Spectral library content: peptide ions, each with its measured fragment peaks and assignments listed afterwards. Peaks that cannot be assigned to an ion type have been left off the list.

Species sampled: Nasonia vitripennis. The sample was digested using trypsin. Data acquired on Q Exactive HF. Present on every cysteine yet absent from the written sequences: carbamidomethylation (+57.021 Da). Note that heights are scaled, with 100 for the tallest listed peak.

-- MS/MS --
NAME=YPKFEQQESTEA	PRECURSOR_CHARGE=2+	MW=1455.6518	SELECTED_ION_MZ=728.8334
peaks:
[101.071]=18 <immonium Q>
[102.055]=30 <immonium E>
[120.081]=13 <immonium F>
[136.075]=69 <immonium Y>
[171.076]=21 <internal ST-18>
[189.087]=9 <internal ST>
[201.087]=100 <y2-18>
[203.102]=21 <internal TE-28>
[213.086]=11 <internal TE-18>
[219.097]=22 <y2>
[226.154]=19 <internal PK>
[231.097]=43 <internal TE>
[233.128]=21 <a2>
[240.097]=16 <internal EQ-18>
[258.108]=17 <internal EQ>
[261.123]=12 <b2>
[302.135]=11 <y3-18>
[320.145]=17 <y3>
[389.217]=13 <b3>
[452.224]=9 <b7-18(2+)>
[452.711]=8 <b7-17(2+)>
[461.224]=8 <b7(2+)>
[525.747]=24 <b8(2+)>
[536.286]=7 <b4>
[560.258]=8 <b9-18(2+)>
[560.755]=11 <b9-17(2+)>
[569.264]=8 <b9(2+)>
[610.778]=13 <b10-18(2+)>
[665.330]=19 <b5>
[758.377]=8 <internal PKFEQQ>
[793.385]=25 <b6>
[904.422]=14 <b7-17>
[921.444]=29 <b7>
[1050.485]=37 <b8>
[1119.499]=11 <b9-18>
[1137.522]=20 <b9>
[1220.548]=11 <b10-18>
[1238.562]=20 <b10>
Est. probability: 0.99

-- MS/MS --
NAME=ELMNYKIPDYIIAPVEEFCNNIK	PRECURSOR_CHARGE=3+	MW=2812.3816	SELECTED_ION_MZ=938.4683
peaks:
[197.128]=11 <internal PV>
[213.086]=5 <internal PD>
[215.139]=10 <a2>
[243.133]=9 <b2>
[326.170]=7 <internal IPD>
[376.149]=8 <internal PDY>
[455.212]=4 <internal PVEE>
[488.280]=5 <y4>
[489.231]=8 <internal IPDY>
[602.317]=6 <internal PDYII>
[625.297]=24 <y10(2+)>
[633.271]=5 <b5-18>
[634.307]=12 <b10(2+)>
[648.312]=9 <y5>
[651.281]=7 <b5>
[660.811]=6 <y11(2+)>
[690.843]=6 <b11(2+)>
[779.375]=5 <b6>
[795.381]=14 <y6>
[874.444]=9 <b7-18>
[892.460]=19 <b7>
[924.421]=15 <y7>
[1053.462]=27 <y8>
[1086.516]=6 <b9-18>
[1104.532]=10 <b9>
[1152.531]=13 <y9>
[1232.568]=9 <y10-17>
[1249.587]=100 <y10>
[1267.600]=29 <b10>
[1320.621]=25 <y11>
[1362.682]=7 <b11-18>
[1380.686]=26 <b11>
[1433.713]=9 <y12>
[1493.759]=4 <b12>
[1564.809]=6 <b13>
Est. probability: 0.99

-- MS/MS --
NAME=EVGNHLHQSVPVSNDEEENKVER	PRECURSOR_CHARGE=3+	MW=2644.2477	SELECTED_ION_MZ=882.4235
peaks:
[197.129]=9 <internal VP>
[201.123]=5 <a2>
[284.160]=7 <internal SVP>
[304.161]=5 <y2>
[403.231]=8 <y3>
[449.219]=4 <b8-18(2+)>
[452.227]=4 <y7(2+)>
[458.224]=8 <b8(2+)>
[492.736]=30 <b9-18(2+)>
[501.741]=24 <b9(2+)>
[513.231]=5 <internal PVSND>
[542.270]=31 <b10-18(2+)>
[551.274]=22 <b10(2+)>
[599.799]=9 <b11(2+)>
[631.292]=3 <y10(2+)>
[632.310]=4 <b6-18>
[645.366]=11 <y5>
[649.335]=4 <b12(2+)>
[650.333]=14 <b6>
[674.803]=24 <y11(2+)>
[763.853]=9 <y13-18(2+)>
[764.350]=21 <y13-17(2+)>
[769.373]=4 <b7-18>
[772.862]=100 <y13(2+)>
[787.385]=10 <b7>
[822.391]=4 <y14(2+)>
[876.427]=27 <p-18(3+)>
[876.750]=39 <p-17(3+)>
[903.457]=17 <y7>
[915.440]=12 <b8>
[984.452]=8 <b9-18>
[998.468]=14 <y17(2+)>
[1002.468]=12 <b9>
[1032.497]=19 <y8>
[1073.545]=4 <a10>
[1083.530]=38 <b10-18>
[1101.542]=48 <b10>
[1147.516]=16 <y9>
[1261.564]=19 <y10>
[1331.583]=8 <y11-17>
[1348.599]=53 <y11>
[1527.668]=9 <y13-17>
[1544.720]=71 <y13>
Est. probability: 0.99